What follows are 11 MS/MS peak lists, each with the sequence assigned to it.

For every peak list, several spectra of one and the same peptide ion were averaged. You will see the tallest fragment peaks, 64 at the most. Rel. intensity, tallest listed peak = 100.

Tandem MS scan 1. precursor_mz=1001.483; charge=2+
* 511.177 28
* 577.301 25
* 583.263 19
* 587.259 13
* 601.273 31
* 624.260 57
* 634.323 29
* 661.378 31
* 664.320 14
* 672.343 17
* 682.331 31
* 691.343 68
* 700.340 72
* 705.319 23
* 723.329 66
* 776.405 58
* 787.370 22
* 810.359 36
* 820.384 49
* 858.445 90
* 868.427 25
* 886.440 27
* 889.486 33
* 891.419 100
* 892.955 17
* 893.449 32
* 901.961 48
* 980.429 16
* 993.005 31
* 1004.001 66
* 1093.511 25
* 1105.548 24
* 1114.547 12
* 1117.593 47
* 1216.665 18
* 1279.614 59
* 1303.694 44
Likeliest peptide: MYSELVSSTIAEGGPFASR
Certainty: confident
Intensity explained: 43%
Interpreted peaks:
* 511.177 28 b4
* 577.301 25 y5
* 583.263 19 ?
* 587.259 13 ?
* 601.273 31 ?
* 624.260 57 b5
* 634.323 29 y6
* 661.378 31 ?
* 664.320 14 ?
* 672.343 17 ?
* 682.331 31 ?
* 691.343 68 y7
* 700.340 72 ?
* 705.319 23 b6-H2O
* 723.329 66 b6
* 776.405 58 ?
* 787.370 22 ?
* 810.359 36 b7
* 820.384 49 y8
* 858.445 90 ?
* 868.427 25 ?
* 886.440 27 ?
* 889.486 33 ?
* 891.419 100 y9
* 892.955 17 ?
* 893.449 32 ?
* 901.961 48 ?
* 980.429 16 b9-H2O
* 993.005 31 ?
* 1004.001 66 ?
* 1093.511 25 b10-H2O
* 1105.548 24 y11
* 1114.547 12 ?
* 1117.593 47 ?
* 1216.665 18 ?
* 1279.614 59 y13
* 1303.694 44 ?

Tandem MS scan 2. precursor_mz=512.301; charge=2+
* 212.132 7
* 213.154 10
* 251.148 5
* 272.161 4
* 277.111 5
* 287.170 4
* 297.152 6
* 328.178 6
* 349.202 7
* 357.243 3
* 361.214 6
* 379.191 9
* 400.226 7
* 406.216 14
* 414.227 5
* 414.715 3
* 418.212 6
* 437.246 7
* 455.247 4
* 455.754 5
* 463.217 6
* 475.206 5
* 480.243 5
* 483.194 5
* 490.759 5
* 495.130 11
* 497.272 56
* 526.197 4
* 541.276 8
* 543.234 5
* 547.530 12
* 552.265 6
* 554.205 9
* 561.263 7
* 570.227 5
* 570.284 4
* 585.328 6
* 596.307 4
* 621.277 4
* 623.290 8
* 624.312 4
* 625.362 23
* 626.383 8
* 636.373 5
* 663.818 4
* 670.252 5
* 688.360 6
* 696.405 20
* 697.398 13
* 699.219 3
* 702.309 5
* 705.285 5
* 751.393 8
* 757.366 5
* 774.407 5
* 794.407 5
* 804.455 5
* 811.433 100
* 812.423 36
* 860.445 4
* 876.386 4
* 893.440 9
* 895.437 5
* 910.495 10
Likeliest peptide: LVDAKPQPR
Certainty: confident
Intensity explained: 55%
Interpreted peaks:
* 212.132 7 ?
* 213.154 10 b2
* 251.148 5 ?
* 272.161 4 y2
* 277.111 5 ?
* 287.170 4 ?
* 297.152 6 ?
* 328.178 6 b3
* 349.202 7 ?
* 357.243 3 ?
* 361.214 6 ?
* 379.191 9 ?
* 400.226 7 y3
* 406.216 14 y7++
* 414.227 5 internal-VDAK
* 414.715 3 ?
* 418.212 6 ?
* 437.246 7 ?
* 455.247 4 ?
* 455.754 5 y8++
* 463.217 6 ?
* 475.206 5 ?
* 480.243 5 y4-NH3
* 483.194 5 ?
* 490.759 5 ?
* 495.130 11 ?
* 497.272 56 y4
* 526.197 4 ?
* 541.276 8 ?
* 543.234 5 ?
* 547.530 12 ?
* 552.265 6 ?
* 554.205 9 ?
* 561.263 7 ?
* 570.227 5 ?
* 570.284 4 ?
* 585.328 6 ?
* 596.307 4 ?
* 621.277 4 ?
* 623.290 8 ?
* 624.312 4 ?
* 625.362 23 y5
* 626.383 8 ?
* 636.373 5 ?
* 663.818 4 ?
* 670.252 5 ?
* 688.360 6 ?
* 696.405 20 y6
* 697.398 13 y6 M+1
* 699.219 3 ?
* 702.309 5 ?
* 705.285 5 ?
* 751.393 8 ?
* 757.366 5 ?
* 774.407 5 ?
* 794.407 5 y7-NH3
* 804.455 5 ?
* 811.433 100 y7
* 812.423 36 y7 M+1
* 860.445 4 ?
* 876.386 4 ?
* 893.440 9 y8-NH3
* 895.437 5 ?
* 910.495 10 y8

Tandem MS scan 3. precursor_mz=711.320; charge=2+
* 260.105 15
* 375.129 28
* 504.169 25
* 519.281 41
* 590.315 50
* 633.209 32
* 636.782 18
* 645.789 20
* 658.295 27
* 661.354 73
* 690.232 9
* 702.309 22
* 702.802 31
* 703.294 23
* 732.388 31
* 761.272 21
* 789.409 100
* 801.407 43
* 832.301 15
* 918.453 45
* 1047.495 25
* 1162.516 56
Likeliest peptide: MQDEEGAAAGSLSR
Certainty: confident
Intensity explained: 91%
Interpreted peaks:
* 260.105 15 b2
* 375.129 28 b3
* 504.169 25 b4
* 519.281 41 y5
* 590.315 50 y6
* 633.209 32 b5
* 636.782 18 y13-H2O++
* 645.789 20 y13++
* 658.295 27 ?
* 661.354 73 y7
* 690.232 9 b6
* 702.309 22 prec-H2O++
* 702.802 31 prec-NH3++
* 703.294 23 prec-NH3++ M+1
* 732.388 31 y8
* 761.272 21 b7
* 789.409 100 y9
* 801.407 43 ?
* 832.301 15 b8
* 918.453 45 y10
* 1047.495 25 y11
* 1162.516 56 y12

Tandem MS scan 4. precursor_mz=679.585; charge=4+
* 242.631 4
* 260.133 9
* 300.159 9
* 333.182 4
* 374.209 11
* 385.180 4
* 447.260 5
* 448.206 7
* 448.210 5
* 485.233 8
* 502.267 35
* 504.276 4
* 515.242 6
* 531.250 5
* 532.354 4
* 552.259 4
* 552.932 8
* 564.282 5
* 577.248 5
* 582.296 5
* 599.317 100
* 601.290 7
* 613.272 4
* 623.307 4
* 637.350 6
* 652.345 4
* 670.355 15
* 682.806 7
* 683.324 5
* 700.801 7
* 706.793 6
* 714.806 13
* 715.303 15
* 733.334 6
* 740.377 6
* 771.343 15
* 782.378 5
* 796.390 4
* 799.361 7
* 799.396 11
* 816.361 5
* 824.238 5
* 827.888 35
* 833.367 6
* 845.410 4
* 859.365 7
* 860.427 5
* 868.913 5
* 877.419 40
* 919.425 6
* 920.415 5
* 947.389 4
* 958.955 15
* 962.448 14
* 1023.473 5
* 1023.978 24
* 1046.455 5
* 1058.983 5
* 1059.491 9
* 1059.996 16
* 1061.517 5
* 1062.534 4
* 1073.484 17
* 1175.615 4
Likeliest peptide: M[+15.9949]GYVHIDDVASSHILVYEAPQAAGR
Certainty: fairly confident
Intensity explained: 63%
Interpreted peaks:
* 242.631 4 ?
* 260.133 9 ?
* 300.159 9 y6++
* 333.182 4 ?
* 374.209 11 y4
* 385.180 4 ?
* 447.260 5 ?
* 448.206 7 ?
* 448.210 5 ?
* 485.233 8 y5-NH3
* 502.267 35 y5
* 504.276 4 ?
* 515.242 6 ?
* 531.250 5 ?
* 532.354 4 ?
* 552.259 4 b15+++
* 552.932 8 ?
* 564.282 5 ?
* 577.248 5 ?
* 582.296 5 y6-NH3
* 599.317 100 y6
* 601.290 7 ?
* 613.272 4 ?
* 623.307 4 ?
* 637.350 6 ?
* 652.345 4 ?
* 670.355 15 y7
* 682.806 7 ?
* 683.324 5 ?
* 700.801 7 ?
* 706.793 6 ?
* 714.806 13 b13++
* 715.303 15 b13++ M+1
* 733.334 6 ?
* 740.377 6 ?
* 771.343 15 b14++
* 782.378 5 y8-NH3
* 796.390 4 ?
* 799.361 7 ?
* 799.396 11 y8
* 816.361 5 ?
* 824.238 5 ?
* 827.888 35 b15++
* 833.367 6 ?
* 845.410 4 ?
* 859.365 7 ?
* 860.427 5 ?
* 868.913 5 ?
* 877.419 40 b16++
* 919.425 6 ?
* 920.415 5 ?
* 947.389 4 b8
* 958.955 15 b17++
* 962.448 14 y9
* 1023.473 5 b18++
* 1023.978 24 ?
* 1046.455 5 b9
* 1058.983 5 b19++
* 1059.491 9 b19++ M+1
* 1059.996 16 b19++ M+2
* 1061.517 5 y10
* 1062.534 4 y10 M+1
* 1073.484 17 ?
* 1175.615 4 ?

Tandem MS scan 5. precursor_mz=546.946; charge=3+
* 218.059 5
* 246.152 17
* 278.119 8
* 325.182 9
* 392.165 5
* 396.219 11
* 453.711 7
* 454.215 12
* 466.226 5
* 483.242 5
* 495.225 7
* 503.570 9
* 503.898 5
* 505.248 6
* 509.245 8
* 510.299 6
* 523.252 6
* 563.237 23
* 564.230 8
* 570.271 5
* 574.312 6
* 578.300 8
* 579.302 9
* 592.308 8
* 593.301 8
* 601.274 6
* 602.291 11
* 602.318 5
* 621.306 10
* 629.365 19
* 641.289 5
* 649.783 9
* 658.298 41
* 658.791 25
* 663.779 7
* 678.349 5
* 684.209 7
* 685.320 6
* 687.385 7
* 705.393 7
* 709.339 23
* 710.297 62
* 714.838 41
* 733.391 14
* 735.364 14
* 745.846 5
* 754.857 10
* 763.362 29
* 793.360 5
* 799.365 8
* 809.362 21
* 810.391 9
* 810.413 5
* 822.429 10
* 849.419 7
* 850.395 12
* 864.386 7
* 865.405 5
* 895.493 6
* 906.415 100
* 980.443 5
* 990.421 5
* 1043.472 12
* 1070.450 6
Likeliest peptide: LPLNASHPVFSDDAR
Certainty: confident
Intensity explained: 57%
Interpreted peaks:
* 218.059 5 ?
* 246.152 17 y2
* 278.119 8 ?
* 325.182 9 internal-PLN
* 392.165 5 ?
* 396.219 11 internal-PLNA
* 453.711 7 y8++
* 454.215 12 ?
* 466.226 5 ?
* 483.242 5 internal-PLNAS
* 495.225 7 ?
* 503.570 9 ?
* 503.898 5 ?
* 505.248 6 ?
* 509.245 8 y14+++
* 510.299 6 ?
* 523.252 6 ?
* 563.237 23 y5
* 564.230 8 ?
* 570.271 5 ?
* 574.312 6 ?
* 578.300 8 ?
* 579.302 9 b6-NH3
* 592.308 8 ?
* 593.301 8 ?
* 601.274 6 y11++
* 602.291 11 ?
* 602.318 5 ?
* 621.306 10 ?
* 629.365 19 ?
* 641.289 5 ?
* 649.783 9 y12-NH3++
* 658.298 41 y12++
* 658.791 25 y12++ M+1
* 663.779 7 ?
* 678.349 5 ?
* 684.209 7 ?
* 685.320 6 ?
* 687.385 7 ?
* 705.393 7 a7
* 709.339 23 ?
* 710.297 62 y6
* 714.838 41 y13++
* 733.391 14 b7
* 735.364 14 ?
* 745.846 5 ?
* 754.857 10 ?
* 763.362 29 y14++
* 793.360 5 ?
* 799.365 8 ?
* 809.362 21 y7
* 810.391 9 ?
* 810.413 5 ?
* 822.429 10 ?
* 849.419 7 ?
* 850.395 12 ?
* 864.386 7 ?
* 865.405 5 ?
* 895.493 6 ?
* 906.415 100 y8
* 980.443 5 ?
* 990.421 5 ?
* 1043.472 12 y9
* 1070.450 6 ?

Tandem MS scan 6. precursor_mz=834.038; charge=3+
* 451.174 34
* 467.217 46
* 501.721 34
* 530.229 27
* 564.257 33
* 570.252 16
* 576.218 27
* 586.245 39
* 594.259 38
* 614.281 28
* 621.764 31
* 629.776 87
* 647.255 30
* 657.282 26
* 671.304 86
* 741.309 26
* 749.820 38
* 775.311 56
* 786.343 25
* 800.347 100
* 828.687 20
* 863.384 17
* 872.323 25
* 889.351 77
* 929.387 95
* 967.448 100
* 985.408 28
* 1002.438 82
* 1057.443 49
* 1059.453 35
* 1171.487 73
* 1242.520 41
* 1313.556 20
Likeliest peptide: MAVNC[+57.0215]AQNIGQAANQEEGFYER
Certainty: confident
Intensity explained: 72%
Interpreted peaks:
* 451.174 34 ?
* 467.217 46 y3
* 501.721 34 ?
* 530.229 27 ?
* 564.257 33 ?
* 570.252 16 ?
* 576.218 27 b5
* 586.245 39 y9++
* 594.259 38 ?
* 614.281 28 y4
* 621.764 31 y10++
* 629.776 87 ?
* 647.255 30 b6
* 657.282 26 y11++
* 671.304 86 y5
* 741.309 26 y13-NH3++
* 749.820 38 y13++
* 775.311 56 b7
* 786.343 25 ?
* 800.347 100 y6
* 828.687 20 ?
* 863.384 17 y15++
* 872.323 25 b8-NH3
* 889.351 77 b8
* 929.387 95 y7
* 967.448 100 ?
* 985.408 28 b9-NH3
* 1002.438 82 b9
* 1057.443 49 y8
* 1059.453 35 b10
* 1171.487 73 y9
* 1242.520 41 y10
* 1313.556 20 y11

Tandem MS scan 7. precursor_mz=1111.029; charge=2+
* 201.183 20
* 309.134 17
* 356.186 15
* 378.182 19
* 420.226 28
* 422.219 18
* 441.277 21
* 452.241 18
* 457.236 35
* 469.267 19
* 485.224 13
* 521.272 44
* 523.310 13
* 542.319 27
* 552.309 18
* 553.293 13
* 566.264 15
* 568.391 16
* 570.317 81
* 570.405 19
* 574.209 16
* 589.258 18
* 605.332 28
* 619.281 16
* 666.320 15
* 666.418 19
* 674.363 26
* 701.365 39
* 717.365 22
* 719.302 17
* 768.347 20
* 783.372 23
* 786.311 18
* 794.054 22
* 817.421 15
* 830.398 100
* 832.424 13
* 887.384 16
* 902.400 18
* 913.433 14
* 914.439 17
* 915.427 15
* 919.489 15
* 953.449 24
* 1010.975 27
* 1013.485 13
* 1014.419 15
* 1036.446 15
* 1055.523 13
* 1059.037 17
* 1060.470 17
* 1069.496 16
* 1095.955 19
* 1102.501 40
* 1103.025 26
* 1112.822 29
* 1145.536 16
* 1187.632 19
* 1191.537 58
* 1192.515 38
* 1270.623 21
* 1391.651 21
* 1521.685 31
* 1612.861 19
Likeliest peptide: LNQLTMETVDGSTFYTLC[+57.0215]K
Certainty: confident
Intensity explained: 45%
Interpreted peaks:
* 201.183 20 ?
* 309.134 17 ?
* 356.186 15 b3
* 378.182 19 ?
* 420.226 28 y3
* 422.219 18 ?
* 441.277 21 a4
* 452.241 18 b4-NH3
* 457.236 35 internal-NQLT
* 469.267 19 b4
* 485.224 13 ?
* 521.272 44 y4
* 523.310 13 ?
* 542.319 27 a5
* 552.309 18 b5-H2O
* 553.293 13 b5-NH3
* 566.264 15 ?
* 568.391 16 ?
* 570.317 81 b5
* 570.405 19 ?
* 574.209 16 ?
* 589.258 18 ?
* 605.332 28 ?
* 619.281 16 ?
* 666.320 15 y5-H2O
* 666.418 19 ?
* 674.363 26 ?
* 701.365 39 b6
* 717.365 22 ?
* 719.302 17 ?
* 768.347 20 ?
* 783.372 23 ?
* 786.311 18 ?
* 794.054 22 ?
* 817.421 15 ?
* 830.398 100 b7
* 832.424 13 ?
* 887.384 16 ?
* 902.400 18 ?
* 913.433 14 b8-H2O
* 914.439 17 b8-NH3
* 915.427 15 y7-NH3
* 919.489 15 ?
* 953.449 24 ?
* 1010.975 27 ?
* 1013.485 13 b9-NH3
* 1014.419 15 ?
* 1036.446 15 ?
* 1055.523 13 ?
* 1059.037 17 ?
* 1060.470 17 ?
* 1069.496 16 ?
* 1095.955 19 ?
* 1102.501 40 prec-NH3++
* 1103.025 26 ?
* 1112.822 29 ?
* 1145.536 16 b10
* 1187.632 19 ?
* 1191.537 58 y10
* 1192.515 38 ?
* 1270.623 21 ?
* 1391.651 21 y12
* 1521.685 31 ?
* 1612.861 19 ?

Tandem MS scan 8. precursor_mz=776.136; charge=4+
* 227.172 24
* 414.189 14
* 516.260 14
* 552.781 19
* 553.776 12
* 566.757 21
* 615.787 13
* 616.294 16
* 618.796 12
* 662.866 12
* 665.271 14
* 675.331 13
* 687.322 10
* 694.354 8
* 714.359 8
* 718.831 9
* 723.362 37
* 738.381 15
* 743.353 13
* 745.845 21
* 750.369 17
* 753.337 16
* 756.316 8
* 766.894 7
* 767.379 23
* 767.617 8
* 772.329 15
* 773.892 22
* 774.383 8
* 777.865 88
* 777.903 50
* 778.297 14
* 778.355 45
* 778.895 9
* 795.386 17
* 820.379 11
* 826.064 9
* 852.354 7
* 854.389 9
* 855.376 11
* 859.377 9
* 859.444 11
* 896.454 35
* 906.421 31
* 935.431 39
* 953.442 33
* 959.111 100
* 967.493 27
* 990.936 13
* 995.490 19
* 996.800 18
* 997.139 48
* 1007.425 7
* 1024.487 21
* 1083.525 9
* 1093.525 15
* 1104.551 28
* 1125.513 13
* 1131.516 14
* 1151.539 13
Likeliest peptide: LLASGADATHFDADGLTPLMHASAGGHAAVAR
Certainty: fairly confident
Intensity explained: 44%
Interpreted peaks:
* 227.172 24 b2
* 414.189 14 ?
* 516.260 14 y16+++
* 552.781 19 y12++
* 553.776 12 ?
* 566.757 21 ?
* 615.787 13 ?
* 616.294 16 ?
* 618.796 12 ?
* 662.866 12 ?
* 665.271 14 ?
* 675.331 13 ?
* 687.322 10 ?
* 694.354 8 ?
* 714.359 8 y15-H2O++
* 718.831 9 ?
* 723.362 37 y15++
* 738.381 15 y8
* 743.353 13 ?
* 745.845 21 ?
* 750.369 17 ?
* 753.337 16 ?
* 756.316 8 ?
* 766.894 7 ?
* 767.379 23 ?
* 767.617 8 ?
* 772.329 15 ?
* 773.892 22 y16++
* 774.383 8 y16++ M+1
* 777.865 88 ?
* 777.903 50 ?
* 778.297 14 ?
* 778.355 45 b16++
* 778.895 9 ?
* 795.386 17 ?
* 820.379 11 ?
* 826.064 9 ?
* 852.354 7 ?
* 854.389 9 ?
* 855.376 11 ?
* 859.377 9 ?
* 859.444 11 ?
* 896.454 35 y10
* 906.421 31 y28+++
* 935.431 39 y29+++
* 953.442 33 ?
* 959.111 100 y30+++
* 967.493 27 y11
* 990.936 13 ?
* 995.490 19 ?
* 996.800 18 y31+++
* 997.139 48 y31+++ M+1
* 1007.425 7 ?
* 1024.487 21 ?
* 1083.525 9 ?
* 1093.525 15 ?
* 1104.551 28 y12
* 1125.513 13 ?
* 1131.516 14 ?
* 1151.539 13 y23++

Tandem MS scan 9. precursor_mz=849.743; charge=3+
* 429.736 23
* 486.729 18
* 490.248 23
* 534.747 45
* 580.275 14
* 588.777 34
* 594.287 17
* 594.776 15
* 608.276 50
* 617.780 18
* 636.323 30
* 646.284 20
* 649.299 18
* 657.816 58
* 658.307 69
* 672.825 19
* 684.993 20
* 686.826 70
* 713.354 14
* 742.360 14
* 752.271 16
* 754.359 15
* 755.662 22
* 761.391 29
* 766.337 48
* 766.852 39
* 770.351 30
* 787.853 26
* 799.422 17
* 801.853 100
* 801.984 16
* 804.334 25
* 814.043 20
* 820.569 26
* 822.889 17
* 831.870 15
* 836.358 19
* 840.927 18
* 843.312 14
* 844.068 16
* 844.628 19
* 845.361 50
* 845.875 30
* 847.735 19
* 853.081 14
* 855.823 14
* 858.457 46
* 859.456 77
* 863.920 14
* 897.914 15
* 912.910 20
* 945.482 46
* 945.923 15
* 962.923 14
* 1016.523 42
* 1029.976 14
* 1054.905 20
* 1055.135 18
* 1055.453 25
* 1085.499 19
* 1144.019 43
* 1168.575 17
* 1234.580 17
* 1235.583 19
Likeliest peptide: LQHTHHGGAEFVGC[+57.0215]ASPTGLLDSR
Certainty: fairly confident
Intensity explained: 45%
Interpreted peaks:
* 429.736 23 y8++
* 486.729 18 ?
* 490.248 23 y4
* 534.747 45 b10++
* 580.275 14 y11-NH3++
* 588.777 34 y11++
* 594.287 17 ?
* 594.776 15 ?
* 608.276 50 b11++
* 617.780 18 ?
* 636.323 30 ?
* 646.284 20 ?
* 649.299 18 b12-NH3++
* 657.816 58 b12++
* 658.307 69 y13-NH3++
* 672.825 19 ?
* 684.993 20 ?
* 686.826 70 ?
* 713.354 14 ?
* 742.360 14 ?
* 752.271 16 ?
* 754.359 15 b6
* 755.662 22 ?
* 761.391 29 y7
* 766.337 48 b14++
* 766.852 39 ?
* 770.351 30 ?
* 787.853 26 ?
* 799.422 17 ?
* 801.853 100 b15++
* 801.984 16 ?
* 804.334 25 ?
* 814.043 20 ?
* 820.569 26 ?
* 822.889 17 ?
* 831.870 15 y16-NH3++
* 836.358 19 b16-H2O++
* 840.927 18 ?
* 843.312 14 ?
* 844.068 16 prec-NH3+++
* 844.628 19 ?
* 845.361 50 b16++
* 845.875 30 b16++ M+1
* 847.735 19 ?
* 853.081 14 ?
* 855.823 14 ?
* 858.457 46 y8
* 859.456 77 ?
* 863.920 14 ?
* 897.914 15 ?
* 912.910 20 ?
* 945.482 46 y9
* 945.923 15 ?
* 962.923 14 ?
* 1016.523 42 y10
* 1029.976 14 ?
* 1054.905 20 ?
* 1055.135 18 ?
* 1055.453 25 ?
* 1085.499 19 ?
* 1144.019 43 ?
* 1168.575 17 ?
* 1234.580 17 ?
* 1235.583 19 ?

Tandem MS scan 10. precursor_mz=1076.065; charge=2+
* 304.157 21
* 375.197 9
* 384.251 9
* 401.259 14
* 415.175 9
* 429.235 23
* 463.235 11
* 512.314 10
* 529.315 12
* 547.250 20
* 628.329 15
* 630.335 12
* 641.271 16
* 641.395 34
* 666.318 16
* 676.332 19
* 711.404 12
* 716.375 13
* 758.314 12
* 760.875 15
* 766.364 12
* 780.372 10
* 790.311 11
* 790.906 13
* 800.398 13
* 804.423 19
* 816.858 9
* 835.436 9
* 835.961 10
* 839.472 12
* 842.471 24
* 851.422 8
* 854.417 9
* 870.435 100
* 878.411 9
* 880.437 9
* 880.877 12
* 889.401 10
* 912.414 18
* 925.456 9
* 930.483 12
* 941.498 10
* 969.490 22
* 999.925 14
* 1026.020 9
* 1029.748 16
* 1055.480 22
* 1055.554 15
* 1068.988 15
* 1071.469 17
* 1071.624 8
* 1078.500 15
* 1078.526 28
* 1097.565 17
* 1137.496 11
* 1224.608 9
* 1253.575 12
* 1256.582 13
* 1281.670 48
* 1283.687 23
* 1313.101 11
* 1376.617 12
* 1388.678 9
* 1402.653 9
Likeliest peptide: PFLAVLNSPDGAVPPPGFAER
Certainty: fairly confident
Intensity explained: 32%
Interpreted peaks:
* 304.157 21 y2
* 375.197 9 y3
* 384.251 9 ?
* 401.259 14 ?
* 415.175 9 ?
* 429.235 23 b4
* 463.235 11 ?
* 512.314 10 ?
* 529.315 12 ?
* 547.250 20 ?
* 628.329 15 ?
* 630.335 12 ?
* 641.271 16 ?
* 641.395 34 b6
* 666.318 16 ?
* 676.332 19 y6
* 711.404 12 ?
* 716.375 13 ?
* 758.314 12 ?
* 760.875 15 ?
* 766.364 12 ?
* 780.372 10 ?
* 790.311 11 ?
* 790.906 13 ?
* 800.398 13 ?
* 804.423 19 ?
* 816.858 9 ?
* 835.436 9 ?
* 835.961 10 ?
* 839.472 12 ?
* 842.471 24 b8
* 851.422 8 ?
* 854.417 9 ?
* 870.435 100 y8
* 878.411 9 ?
* 880.437 9 ?
* 880.877 12 ?
* 889.401 10 ?
* 912.414 18 ?
* 925.456 9 ?
* 930.483 12 ?
* 941.498 10 ?
* 969.490 22 y9
* 999.925 14 ?
* 1026.020 9 ?
* 1029.748 16 ?
* 1055.480 22 ?
* 1055.554 15 ?
* 1068.988 15 ?
* 1071.469 17 ?
* 1071.624 8 ?
* 1078.500 15 ?
* 1078.526 28 ?
* 1097.565 17 y11
* 1137.496 11 ?
* 1224.608 9 ?
* 1253.575 12 ?
* 1256.582 13 ?
* 1281.670 48 b13
* 1283.687 23 ?
* 1313.101 11 ?
* 1376.617 12 ?
* 1388.678 9 ?
* 1402.653 9 ?

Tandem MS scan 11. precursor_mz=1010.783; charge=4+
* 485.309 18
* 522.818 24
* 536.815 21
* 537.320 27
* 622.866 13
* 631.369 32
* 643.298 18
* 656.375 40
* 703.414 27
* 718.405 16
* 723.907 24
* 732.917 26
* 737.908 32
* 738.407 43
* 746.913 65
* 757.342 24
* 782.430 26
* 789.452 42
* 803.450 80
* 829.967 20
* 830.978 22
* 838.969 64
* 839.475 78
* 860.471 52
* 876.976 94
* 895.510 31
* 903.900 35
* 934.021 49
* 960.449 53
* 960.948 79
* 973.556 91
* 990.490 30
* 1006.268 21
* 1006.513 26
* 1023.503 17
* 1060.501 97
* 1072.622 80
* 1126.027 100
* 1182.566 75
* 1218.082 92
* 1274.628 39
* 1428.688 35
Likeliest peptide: LKEIFATGIVLGSYLALMTVIFFWAMHKTDFFSDK
Certainty: fairly confident
Intensity explained: 74%
Interpreted peaks:
* 485.309 18 ?
* 522.818 24 ?
* 536.815 21 b10++
* 537.320 27 b10++ M+1
* 622.866 13 ?
* 631.369 32 b5
* 643.298 18 y5
* 656.375 40 b13-H2O++
* 703.414 27 ?
* 718.405 16 ?
* 723.907 24 ?
* 732.917 26 ?
* 737.908 32 b14-H2O++
* 738.407 43 b14-NH3++
* 746.913 65 b14++
* 757.342 24 ?
* 782.430 26 ?
* 789.452 42 ?
* 803.450 80 b7
* 829.967 20 b16-H2O++
* 830.978 22 ?
* 838.969 64 b16++
* 839.475 78 b16++ M+1
* 860.471 52 b8
* 876.976 94 ?
* 895.510 31 b17++
* 903.900 35 y14++
* 934.021 49 ?
* 960.449 53 y15++
* 960.948 79 y15++ M+1
* 973.556 91 b9
* 990.490 30 ?
* 1006.268 21 prec-H2O++++
* 1006.513 26 prec-NH3++++
* 1023.503 17 ?
* 1060.501 97 y17++
* 1072.622 80 b10
* 1126.027 100 y18++
* 1182.566 75 y19++
* 1218.082 92 y20++
* 1274.628 39 y21++
* 1428.688 35 ?

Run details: The sample originates from Zea mays. Fragmentation type: CID.